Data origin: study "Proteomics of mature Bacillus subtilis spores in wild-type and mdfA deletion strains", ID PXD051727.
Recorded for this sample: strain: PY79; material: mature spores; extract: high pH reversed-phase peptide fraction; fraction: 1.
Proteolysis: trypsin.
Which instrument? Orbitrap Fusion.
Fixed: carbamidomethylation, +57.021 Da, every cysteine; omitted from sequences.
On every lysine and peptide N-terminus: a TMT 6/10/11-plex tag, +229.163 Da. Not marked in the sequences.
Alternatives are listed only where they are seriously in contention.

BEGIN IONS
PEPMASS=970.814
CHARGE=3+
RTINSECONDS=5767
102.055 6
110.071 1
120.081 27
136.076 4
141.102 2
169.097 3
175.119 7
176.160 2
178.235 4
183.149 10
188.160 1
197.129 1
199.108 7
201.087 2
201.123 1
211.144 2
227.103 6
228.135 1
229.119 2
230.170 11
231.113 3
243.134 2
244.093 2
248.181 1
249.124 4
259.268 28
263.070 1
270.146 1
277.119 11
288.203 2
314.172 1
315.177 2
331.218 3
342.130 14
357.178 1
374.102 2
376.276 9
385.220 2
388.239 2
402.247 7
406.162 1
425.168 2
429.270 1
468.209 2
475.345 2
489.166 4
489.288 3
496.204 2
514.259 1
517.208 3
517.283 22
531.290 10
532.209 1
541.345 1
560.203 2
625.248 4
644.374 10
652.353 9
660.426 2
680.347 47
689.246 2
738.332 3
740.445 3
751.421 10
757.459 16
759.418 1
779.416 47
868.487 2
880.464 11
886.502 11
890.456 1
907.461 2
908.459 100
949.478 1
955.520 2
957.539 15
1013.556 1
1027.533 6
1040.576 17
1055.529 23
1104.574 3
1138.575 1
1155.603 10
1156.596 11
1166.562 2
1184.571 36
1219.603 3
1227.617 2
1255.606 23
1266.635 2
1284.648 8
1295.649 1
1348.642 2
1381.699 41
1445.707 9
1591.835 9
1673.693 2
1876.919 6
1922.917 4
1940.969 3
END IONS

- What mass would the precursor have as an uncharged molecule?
  2909.420 Da, the result of (m/z minus 1.00728) times 3.

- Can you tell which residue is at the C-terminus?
  The residue is arginine (R).

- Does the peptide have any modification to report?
  Yes, list oxidation on M15.

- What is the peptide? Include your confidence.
  1) TGEYVEFEAPLPEDM(ox)AELIENLR (0.99)

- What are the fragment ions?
  908.46 [b(6)]; 680.35 [b(4)]; 779.42 [b(5)]; 1381.70 [y(12)-CH4SO]; 1184.57 [b(8)]; 120.08 [imm F]; 1255.61 [b(9)]; 1055.53 [b(7)]; 517.28 [b(3)]; 1040.58 [y(9)-CH4SO]; 757.46 [y(6)]; 957.54 [y(8)]; 342.13 [int. PED]; 886.50 [y(7)]; 880.46 [a(6)]; 230.17 [intact tag]; 277.12 [int. EF]; 531.29 [y(4)]; 183.15 [int. PL-CO]; 644.37 [y(5)]; 751.42 [a(5)]; 1155.60 [y(10)-CH4SO]; 1445.71 [y(12)]; 1591.84 [y(14)-CH4SO]; 652.35 [a(4)]; 1284.65 [y(11)-CH4SO]; 402.25 [y(3)]; 175.12 [y(1)]; 199.11 [int. PE-CO]; 1027.53 [a(7)]; 227.10 [int. PE]; 102.06 [imm E]; 136.08 [imm Y]; 249.12 [int. EF-CO]; 489.17 [int. PEDM(ox)]; 331.22 [b(1)]; 1104.57 [y(9)]; 169.10 [int. AP]; 1219.60 [y(10)]; 489.29 [a(3)]; 288.20 [y(2)]; 1227.62 [a(9)]; 1348.64 [y(11)]; 229.12 [int. VE]; 211.14 [int. PL]; 868.49 [y(7)-H2O]; 141.10 [int. AP-CO]; 689.25 [int. PEDM(ox)AE]; 385.22 [y(3)-NH3]; 1166.56 [b(8)-H2O]; 388.24 [b(2)]; 201.09 [int. EA]; 560.20 [int. PEDM(ox)A]; 243.13 [int. EL]; 244.09 [int. EN]; 890.46 [b(6)-H2O]; 263.07 [int. DM(ox)]; 201.12 [int. VE-CO]; 406.16 [int. EFE]; 357.18 [int. IEN]; 514.26 [y(4)-NH3]; 228.14 [int. NL]; 314.17 [int. AEL]; 949.48 [precursor-CH4SO³⁺]

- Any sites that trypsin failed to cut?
  There are none.

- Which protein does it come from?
  Uncharacterized RNA pseudouridine synthase YlyB (ylyB, Q45480), residues 278 to 300.

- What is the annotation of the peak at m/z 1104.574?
  Assignment for m/z 1104.574: y(9), i.e. the last 9 residues (MAELIENLR), charge 1+.

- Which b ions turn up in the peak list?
  b1, b2, b3, b4, b5, b6, b7, b8 and b9.